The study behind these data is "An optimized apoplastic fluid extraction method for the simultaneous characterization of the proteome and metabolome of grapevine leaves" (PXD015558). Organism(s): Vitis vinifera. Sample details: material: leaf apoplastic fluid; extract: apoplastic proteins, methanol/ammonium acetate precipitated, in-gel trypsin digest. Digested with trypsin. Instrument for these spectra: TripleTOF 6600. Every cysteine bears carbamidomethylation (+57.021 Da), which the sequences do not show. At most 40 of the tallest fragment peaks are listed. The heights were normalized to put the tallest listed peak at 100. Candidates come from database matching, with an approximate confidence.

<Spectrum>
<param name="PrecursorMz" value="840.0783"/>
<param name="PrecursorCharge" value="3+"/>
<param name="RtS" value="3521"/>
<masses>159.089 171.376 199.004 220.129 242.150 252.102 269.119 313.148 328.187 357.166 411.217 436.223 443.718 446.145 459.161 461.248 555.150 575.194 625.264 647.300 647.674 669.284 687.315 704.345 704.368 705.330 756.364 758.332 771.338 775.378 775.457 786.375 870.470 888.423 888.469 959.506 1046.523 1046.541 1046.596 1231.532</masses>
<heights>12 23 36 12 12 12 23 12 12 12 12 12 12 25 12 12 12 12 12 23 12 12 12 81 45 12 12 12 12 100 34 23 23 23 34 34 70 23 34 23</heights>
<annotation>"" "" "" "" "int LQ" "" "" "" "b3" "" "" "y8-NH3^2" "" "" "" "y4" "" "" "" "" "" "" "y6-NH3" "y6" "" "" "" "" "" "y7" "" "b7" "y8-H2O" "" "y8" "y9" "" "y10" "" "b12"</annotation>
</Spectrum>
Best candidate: VVELDTESDGADLQSALAGWTGQR
Confidence: strong, 90%
Molecular formula: C106H168N30O41 | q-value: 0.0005 | Protein: Glutaredoxin domain-containing protein (VitviT2T_022428, A0ABY9D9T0) | Order not shown by the fragments: V1-E3, L4-E7, S8-D12, L13-Q14, G19-W20, T21-R24